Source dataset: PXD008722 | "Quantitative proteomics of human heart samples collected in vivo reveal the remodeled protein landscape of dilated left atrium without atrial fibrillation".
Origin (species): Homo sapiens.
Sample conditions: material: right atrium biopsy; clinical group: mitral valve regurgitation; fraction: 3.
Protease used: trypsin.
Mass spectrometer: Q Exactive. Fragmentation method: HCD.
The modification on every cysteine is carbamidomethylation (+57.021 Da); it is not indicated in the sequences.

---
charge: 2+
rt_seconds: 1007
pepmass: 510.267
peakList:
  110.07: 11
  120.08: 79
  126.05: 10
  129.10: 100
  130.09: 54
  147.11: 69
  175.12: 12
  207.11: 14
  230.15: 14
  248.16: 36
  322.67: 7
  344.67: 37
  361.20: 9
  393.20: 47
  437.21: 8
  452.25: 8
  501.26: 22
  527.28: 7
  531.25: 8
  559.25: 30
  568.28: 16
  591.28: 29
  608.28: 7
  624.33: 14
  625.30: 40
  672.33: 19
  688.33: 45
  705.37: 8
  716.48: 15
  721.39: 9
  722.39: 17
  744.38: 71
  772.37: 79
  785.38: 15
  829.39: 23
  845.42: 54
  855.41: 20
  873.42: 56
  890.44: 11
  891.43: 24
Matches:
1. [-17.0265]-QSVNRGFTK: 0.98
PTMs: cyclisation to pyroglutamate on the N-terminus; Molecular formula: C44H70N14O14; Calculated mass: 1018.5196 Da; Explained intensity: 67%; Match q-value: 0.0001; Protein's organism: Homo sapiens
Marked peaks: 129.10: y1-H2O | 772.37: b7 | 120.08: imm F | 744.38: a7 | 147.11: y1 | 873.42: b8 | 845.42: a8 | 130.09: y1-NH3 | 625.30: b6 | 248.16: y2 | 501.26: precursor-H2O(2+) | 855.41: b8-H2O | 722.39: y6 | 568.28: b5 | 230.15: y2-H2O | 361.20: int RGF | 437.21: b8(2+) | 452.25: y4 | 705.37: y6-NH3 | 608.28: b6-NH3